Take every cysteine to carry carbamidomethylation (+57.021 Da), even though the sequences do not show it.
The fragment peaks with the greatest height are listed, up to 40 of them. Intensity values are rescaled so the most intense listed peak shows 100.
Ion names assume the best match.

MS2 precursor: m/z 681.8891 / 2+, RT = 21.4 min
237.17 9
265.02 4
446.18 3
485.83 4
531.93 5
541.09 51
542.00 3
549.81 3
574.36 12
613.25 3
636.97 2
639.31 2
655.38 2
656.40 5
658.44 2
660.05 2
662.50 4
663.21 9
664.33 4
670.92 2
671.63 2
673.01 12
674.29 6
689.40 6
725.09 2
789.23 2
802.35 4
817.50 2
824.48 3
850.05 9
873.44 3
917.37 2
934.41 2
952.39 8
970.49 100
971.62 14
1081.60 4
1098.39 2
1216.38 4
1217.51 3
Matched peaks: 237.17 -> a2, 265.02 -> b2, 446.18 -> y4, 485.83 -> y9(2+), 541.09 -> y10-18(2+), 549.81 -> y10(2+), 574.36 -> y5, 656.40 -> b6-18, 673.01 -> precursor-18(2+), 674.29 -> b6, 689.40 -> y6, 789.23 -> b7, 802.35 -> y7, 873.44 -> y8, 917.37 -> b8, 952.39 -> y9-18, 970.49 -> y9, 971.62 -> y9 isotope, 1081.60 -> y10-17
Interpretation: TYQPALN[Deamidated]KSLVK
Probability correct: 0.99
Elemental formula: C62H103N15O19 | Share of listed intensity explained: 78% | Bond coverage: 7 of 11 | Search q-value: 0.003 | Precursor neutral mass: 1361.764 Da | Residues the ladder does not order: T1-Y2, S9-K12

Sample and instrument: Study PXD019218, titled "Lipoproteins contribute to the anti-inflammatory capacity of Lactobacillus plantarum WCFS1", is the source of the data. The sample was taken from Lactiplantibacillus plantarum WCFS1. Proteins were subjected to digestion with trypsin. The mass spectrometer used was LTQ Orbitrap, with CID as the fragmentation method. Expect fragment mass errors of up to 0.5 m/z.